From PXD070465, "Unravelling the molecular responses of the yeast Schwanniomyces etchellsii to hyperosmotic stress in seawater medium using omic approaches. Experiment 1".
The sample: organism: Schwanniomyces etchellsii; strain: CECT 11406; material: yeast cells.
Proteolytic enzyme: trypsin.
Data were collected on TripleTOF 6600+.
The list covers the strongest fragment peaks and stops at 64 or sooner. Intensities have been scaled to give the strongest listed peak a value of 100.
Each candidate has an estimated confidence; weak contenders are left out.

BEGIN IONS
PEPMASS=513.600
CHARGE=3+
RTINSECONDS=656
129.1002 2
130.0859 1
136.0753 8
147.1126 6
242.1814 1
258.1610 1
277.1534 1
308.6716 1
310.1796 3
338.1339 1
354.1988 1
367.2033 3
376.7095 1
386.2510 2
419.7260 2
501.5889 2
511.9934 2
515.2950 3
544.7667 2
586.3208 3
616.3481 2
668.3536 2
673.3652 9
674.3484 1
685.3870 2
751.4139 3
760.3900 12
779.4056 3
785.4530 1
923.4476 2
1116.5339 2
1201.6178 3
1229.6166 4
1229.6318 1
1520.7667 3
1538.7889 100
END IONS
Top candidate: TRKETYSSYIYK (99%)
Modified residues: none
Monoisotopic mass: 1537.7777 Da
Explained intensity: 86%
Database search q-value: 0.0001
Neutral mass: 1537.778 Da
Stretches of unproven order: T1-R2
Peak identities: 130.0859 y(1)-NH3 | 136.0753 Y immonium | 147.1126 y(1) | 258.1610 b(2) | 308.6716 b(5)^2 | 310.1796 y(2) | 338.1339 int. YSS | 386.2510 b(3) | 515.2950 b(4) | 586.3208 y(4) | 616.3481 b(5) | 673.3652 y(5) | 751.4139 a(6) | 760.3900 y(6) | 779.4056 b(6) | 923.4476 y(7) | 1116.5339 b(9) | 1201.6178 a(10) | 1229.6166 b(10) | 1538.7889 precursor